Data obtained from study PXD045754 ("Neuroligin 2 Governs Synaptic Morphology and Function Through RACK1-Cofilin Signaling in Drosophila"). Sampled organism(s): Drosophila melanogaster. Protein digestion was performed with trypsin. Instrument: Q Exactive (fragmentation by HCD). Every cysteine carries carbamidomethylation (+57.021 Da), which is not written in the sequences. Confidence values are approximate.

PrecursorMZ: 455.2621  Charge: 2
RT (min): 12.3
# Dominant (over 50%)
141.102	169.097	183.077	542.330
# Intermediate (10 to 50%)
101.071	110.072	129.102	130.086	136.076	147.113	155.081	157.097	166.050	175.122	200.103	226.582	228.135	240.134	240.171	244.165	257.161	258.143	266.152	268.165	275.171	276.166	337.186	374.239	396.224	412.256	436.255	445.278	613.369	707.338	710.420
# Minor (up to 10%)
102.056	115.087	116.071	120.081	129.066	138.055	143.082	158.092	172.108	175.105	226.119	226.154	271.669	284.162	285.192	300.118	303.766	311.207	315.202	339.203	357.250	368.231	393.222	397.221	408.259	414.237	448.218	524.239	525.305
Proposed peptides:
* AQPAPAVQK [99%]
Share of listed intensity explained: 52%
Backbone bonds with an ion: 7 of 8
Protein match: Quaking related 58E-2, isoform A (qkr58E-2, Q9W254)
Protein positions: 67-75
Order taken from the database: A1-Q2
What each peak is:
147.113: y1 +K
275.171: y2 +Q
374.239: y3 +V
445.278: y4 +A
542.330: y5 +P
271.669: y5^2+
613.369: y6 +A
710.420: y7 +P
200.103: b2 +AQ
129.102: y1-H2O
130.086: y1-NH3
257.161: y2-H2O
258.143: y2-NH3
525.305: y5-NH3
183.077: b2-NH3
448.218: b5-NH3
172.108: a2
240.134: internal-APA
266.152: internal-PAP
268.165: internal-PAV
337.186: internal-PAPA
339.203: internal-APAV
396.224: internal-PAVQ
436.255: internal-PAPAV
101.071: imm Q